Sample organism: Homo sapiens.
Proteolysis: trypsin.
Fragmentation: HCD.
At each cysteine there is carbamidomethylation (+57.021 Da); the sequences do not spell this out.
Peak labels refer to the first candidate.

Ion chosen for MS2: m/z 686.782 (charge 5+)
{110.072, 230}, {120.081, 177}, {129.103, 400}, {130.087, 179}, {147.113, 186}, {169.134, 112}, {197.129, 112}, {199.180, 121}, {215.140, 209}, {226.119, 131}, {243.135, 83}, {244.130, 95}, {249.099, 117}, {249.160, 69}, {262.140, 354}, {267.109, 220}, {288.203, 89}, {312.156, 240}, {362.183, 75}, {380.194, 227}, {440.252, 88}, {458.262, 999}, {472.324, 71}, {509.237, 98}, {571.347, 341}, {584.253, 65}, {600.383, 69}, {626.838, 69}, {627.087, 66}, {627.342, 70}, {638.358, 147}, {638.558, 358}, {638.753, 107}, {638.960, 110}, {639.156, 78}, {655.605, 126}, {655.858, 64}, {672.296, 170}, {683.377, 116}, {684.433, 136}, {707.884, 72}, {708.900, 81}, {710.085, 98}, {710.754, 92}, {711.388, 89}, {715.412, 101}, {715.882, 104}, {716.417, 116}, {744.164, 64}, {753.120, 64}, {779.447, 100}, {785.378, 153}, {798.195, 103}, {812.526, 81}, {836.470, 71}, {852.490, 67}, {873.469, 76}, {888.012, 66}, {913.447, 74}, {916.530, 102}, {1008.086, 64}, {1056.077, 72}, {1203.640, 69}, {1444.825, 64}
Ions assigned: 147.113 y1, 262.140 y2, 458.262 y4, 571.347 y5, 684.433 y6, 812.526 y7, 1008.086 y18 2+, 710.085 y19 3+, 638.358 y27 5+, 243.135 b2, 380.194 b3, 509.237 b4, 672.296 b5, 785.378 b6, 913.447 b7, 873.469 b22 3+, 129.103 y1-H2O, 130.087 y1-NH3, 244.130 y2-H2O, 440.252 y4-H2O, 362.183 b3-H2O, 215.140 a2, 683.377 p-NH3 5+, 169.134 internal PV-CO, 197.129 internal PV, 249.099 internal EH-H2O, 267.109 internal EH, 312.156 internal PVD, 110.072 immonium H, 120.081 immonium F, 638.558 y27 5+ M+1, 638.753 y27 5+ M+2
ID: LEHEYIQNFKILQAGFKRMGVDKIIPVDK - 0.99
Modified residues: none
Theoretical neutral mass: 3428.8643 Da
Bonds covered: 14 of 28
Protein's organism: Homo sapiens
Measured neutral mass: 3428.874 Da
Residues the ladder does not order: L1-E2, N8-K10, L12-D22, P26-V27